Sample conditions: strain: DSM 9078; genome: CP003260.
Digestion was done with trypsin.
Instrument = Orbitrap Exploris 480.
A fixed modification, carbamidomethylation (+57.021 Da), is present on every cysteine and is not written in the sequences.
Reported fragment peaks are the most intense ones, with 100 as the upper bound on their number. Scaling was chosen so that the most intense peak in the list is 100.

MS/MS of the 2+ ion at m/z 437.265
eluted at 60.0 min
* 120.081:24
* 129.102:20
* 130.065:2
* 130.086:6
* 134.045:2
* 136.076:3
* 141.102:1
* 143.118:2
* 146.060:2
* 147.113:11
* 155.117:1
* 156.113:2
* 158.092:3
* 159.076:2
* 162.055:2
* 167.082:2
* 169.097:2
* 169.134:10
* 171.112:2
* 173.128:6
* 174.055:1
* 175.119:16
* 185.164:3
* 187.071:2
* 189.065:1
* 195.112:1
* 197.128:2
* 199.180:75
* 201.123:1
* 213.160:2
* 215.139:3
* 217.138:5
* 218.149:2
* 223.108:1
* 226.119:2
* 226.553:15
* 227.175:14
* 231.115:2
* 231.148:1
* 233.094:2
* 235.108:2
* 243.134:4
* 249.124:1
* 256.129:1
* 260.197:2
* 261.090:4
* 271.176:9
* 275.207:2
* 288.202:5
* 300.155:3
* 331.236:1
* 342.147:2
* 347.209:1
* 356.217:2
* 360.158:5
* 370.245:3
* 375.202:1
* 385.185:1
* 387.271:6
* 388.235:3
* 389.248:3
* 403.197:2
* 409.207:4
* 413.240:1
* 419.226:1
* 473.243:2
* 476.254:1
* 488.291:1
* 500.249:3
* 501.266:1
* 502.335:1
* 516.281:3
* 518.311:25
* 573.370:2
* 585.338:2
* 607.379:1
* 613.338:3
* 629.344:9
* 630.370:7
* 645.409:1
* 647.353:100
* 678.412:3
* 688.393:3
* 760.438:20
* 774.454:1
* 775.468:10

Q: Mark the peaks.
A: 175.119 is y1 +R, 288.202 is y2 +I, 387.271 is y3 +V, 518.311 is y4 +M, 647.353 is y5 +E, 760.438 is y6 +I, 227.175 is b2 +LI, 356.217 is b3 +E, 158.092 is y1-NH3, 271.176 is y2-NH3, 370.245 is y3-NH3, 629.344 is y5-H2O, 199.180 is a2, 185.164 is int. VI-CO, 213.160 is int. VI, 215.139 is int. IE-CO, 231.115 is int. MV, 233.094 is int. EM-CO, 243.134 is int. IE, 261.090 is int. EM, 342.147 is int. EMV-H2O, 360.158 is int. EMV, 473.243 is int. IEMV

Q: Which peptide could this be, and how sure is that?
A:
1) LIEMVIR, probability 99%

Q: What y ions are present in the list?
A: y1, y2, y3, y4, y5 and y6.

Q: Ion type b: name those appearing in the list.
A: b2 and b3.

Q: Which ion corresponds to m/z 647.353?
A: The peak at m/z 647.353 comes from y5, that is, the last 5 residues (EMVIR), charge 1+.